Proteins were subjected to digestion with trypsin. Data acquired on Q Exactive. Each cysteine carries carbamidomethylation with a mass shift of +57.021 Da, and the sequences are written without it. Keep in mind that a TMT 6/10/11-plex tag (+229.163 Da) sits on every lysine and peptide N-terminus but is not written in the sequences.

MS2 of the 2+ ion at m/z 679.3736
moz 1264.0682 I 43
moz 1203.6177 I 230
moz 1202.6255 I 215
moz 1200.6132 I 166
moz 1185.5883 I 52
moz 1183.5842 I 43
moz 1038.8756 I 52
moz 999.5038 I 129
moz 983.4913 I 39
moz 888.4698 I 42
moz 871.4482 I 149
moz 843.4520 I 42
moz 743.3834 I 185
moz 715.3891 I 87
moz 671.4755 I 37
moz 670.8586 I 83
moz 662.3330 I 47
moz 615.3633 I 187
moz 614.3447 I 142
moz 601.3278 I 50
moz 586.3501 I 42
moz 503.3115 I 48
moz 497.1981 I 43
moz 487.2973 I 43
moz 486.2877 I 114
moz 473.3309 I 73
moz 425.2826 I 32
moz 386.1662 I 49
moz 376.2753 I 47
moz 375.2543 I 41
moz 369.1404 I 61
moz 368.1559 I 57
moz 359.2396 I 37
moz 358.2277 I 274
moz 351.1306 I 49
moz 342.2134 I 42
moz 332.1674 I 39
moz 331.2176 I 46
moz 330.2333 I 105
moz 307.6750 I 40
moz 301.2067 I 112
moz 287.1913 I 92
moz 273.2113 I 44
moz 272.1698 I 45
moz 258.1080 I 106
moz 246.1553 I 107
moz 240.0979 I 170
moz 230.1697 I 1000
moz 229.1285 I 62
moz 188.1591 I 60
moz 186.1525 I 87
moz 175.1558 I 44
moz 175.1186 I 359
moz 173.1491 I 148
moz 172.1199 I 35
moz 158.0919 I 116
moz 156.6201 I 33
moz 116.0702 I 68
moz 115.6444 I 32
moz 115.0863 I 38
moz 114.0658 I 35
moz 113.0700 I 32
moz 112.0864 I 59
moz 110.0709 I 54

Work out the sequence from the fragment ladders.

The 2+ precursor ion, m/z 679.3736, has neutral mass 1356.733 Da.

Reading the y ions from the C-terminus, with water plus a proton (19.018) as the start:
y1 175.1186: +156.1008 = R
y2 246.1553: +71.0367 = A
y3 359.2396: +113.0843 = L/I
y4 487.2973: +128.0577 = Q
Gap from the last y ion to MH+: 870.44 = a gap, not read here

b ions: N-terminus first, starting mass one proton (1.007):
b1 358.2277: +357.2204 = Q with the terminal +229.16
b2 486.2877: +128.0600 = Q
b3 614.3447: +128.0570 = Q
b4 743.3834: +129.0387 = E
b5 871.4482: +128.0648 = Q
b6 999.5038: +128.0556 = Q
From the end of the b ladder to the whole peptide (MH+, less water): 340.23 = a gap, not read here

The peptide matched here is QQQEQQLAR; its mass is calculated as 1356.731 Da. Note that the steps do not separate L from I.

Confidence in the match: 0.99
Assigned peaks: 112.09 -> imm. R-NH3, 158.09 -> y(1)-NH3, 175.12 -> y(1), 229.13 -> y(2)-NH3, 230.17 -> whole tag, 246.16 -> y(2), 330.23 -> a(1), 342.21 -> y(3)-NH3, 358.23 -> b(1), 359.24 -> y(3), 368.16 -> int. QQE-H2O, 386.17 -> int. QQE, 486.29 -> b(2), 487.30 -> y(4), 586.35 -> a(3), 614.34 -> b(3), 670.86 -> p-NH3^2, 715.39 -> a(4), 743.38 -> b(4), 843.45 -> a(5), 871.45 -> b(5), 983.49 -> y(8)-NH3, 999.50 -> b(6)